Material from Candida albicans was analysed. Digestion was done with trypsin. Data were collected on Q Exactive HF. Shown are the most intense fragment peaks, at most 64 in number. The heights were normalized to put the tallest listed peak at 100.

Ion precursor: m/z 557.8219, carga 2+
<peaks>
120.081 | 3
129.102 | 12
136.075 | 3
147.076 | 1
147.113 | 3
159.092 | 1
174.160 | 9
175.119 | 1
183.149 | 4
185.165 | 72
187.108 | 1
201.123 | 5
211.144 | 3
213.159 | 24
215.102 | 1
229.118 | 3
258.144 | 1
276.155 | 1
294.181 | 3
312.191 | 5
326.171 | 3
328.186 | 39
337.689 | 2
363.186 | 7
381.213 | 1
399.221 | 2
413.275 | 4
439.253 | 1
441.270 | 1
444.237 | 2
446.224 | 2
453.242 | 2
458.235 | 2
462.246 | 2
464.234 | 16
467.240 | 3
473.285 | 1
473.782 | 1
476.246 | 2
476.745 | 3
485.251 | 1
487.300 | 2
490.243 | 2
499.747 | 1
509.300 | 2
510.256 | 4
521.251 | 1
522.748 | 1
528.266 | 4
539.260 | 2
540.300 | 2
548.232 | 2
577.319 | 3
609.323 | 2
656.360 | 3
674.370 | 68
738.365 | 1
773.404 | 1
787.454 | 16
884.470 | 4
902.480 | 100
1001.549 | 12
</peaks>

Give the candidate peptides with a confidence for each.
{"LVDLPITSEK": "99%"}

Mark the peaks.
ion	m/z
y8	902.480
a2	185.165
y6	674.370
b3	328.186
b2	213.159
y7	787.454
y4	464.234
y9	1001.549
y1-H2O	129.102
y3	363.186
int(DL-CO)	201.123
int(PIT)	312.191
a4	413.275
int(PITSE)	528.266
y8-H2O	884.470
int(LP-CO)	183.149
y1	147.113
int(DLP)	326.171
y6-H2O	656.360
int(PIT-H2O)	294.181
int(LP)	211.144
y5	577.319
int(DL)	229.118
y6++	337.689
int(PITS)	399.221
y4-H2O	446.224
int(VD)	215.102
y2	276.155
int(DLPI)	439.253
int(VD-CO)	187.108
b4	441.270
y2-H2O	258.144

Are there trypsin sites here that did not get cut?
It has none.

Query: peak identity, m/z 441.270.
The peak at m/z 441.270 is assigned to b4, which represents the first 4 residues (LVDL), charge 1+.